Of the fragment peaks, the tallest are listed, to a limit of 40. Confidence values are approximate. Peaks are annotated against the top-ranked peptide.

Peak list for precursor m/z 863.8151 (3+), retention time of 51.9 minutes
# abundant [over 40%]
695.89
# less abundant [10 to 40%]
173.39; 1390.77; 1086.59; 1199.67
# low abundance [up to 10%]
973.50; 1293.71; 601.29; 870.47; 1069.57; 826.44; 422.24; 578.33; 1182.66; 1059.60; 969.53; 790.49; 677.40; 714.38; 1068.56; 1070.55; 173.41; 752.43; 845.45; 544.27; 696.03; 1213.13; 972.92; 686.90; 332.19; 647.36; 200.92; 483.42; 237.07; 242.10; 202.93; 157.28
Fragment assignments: 332.19 is y4; 422.24 is int. PPGGI; 544.27 is y6; 601.29 is y7; 647.36 is y15++; 695.89 is y16++; 714.38 is y8; 752.43 is y17++; 826.44 is b7; 870.47 is y10; 969.53 is y11; 973.50 is b8; 1068.56 is b9-H2O; 1069.57 is b9-NH3; 1086.59 is b9; 1182.66 is b10-NH3; 1199.67 is b10; 1293.71 is y15; 1390.77 is y16
Peptide: QLIENLDFLLPPGGIVGVIGPN[Deamidated]GAGK
Probability: 0.85
Modifications: deamidation on N22; Elemental formula: C119H193N29O35; Mass error: +0.8 ppm; Backbone bonds with an ion: 11 of 25; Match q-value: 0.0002; Protein match: Energy-dependent translational throttle protein EttA (ettA, A0A0D8FU70); Neutral mass: 2588.423 Da

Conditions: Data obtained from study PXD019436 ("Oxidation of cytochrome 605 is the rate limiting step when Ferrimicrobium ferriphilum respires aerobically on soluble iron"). The sample was prepared from Ferrimicrobium acidiphilum DSM 19497. Sample details: run type: fraction series; strain: DSM 19497; material: cells; fraction: basic reverse phase fraction 04. Cleavage enzyme: trypsin. MS2 spectra: HCD, acquired on Orbitrap Fusion.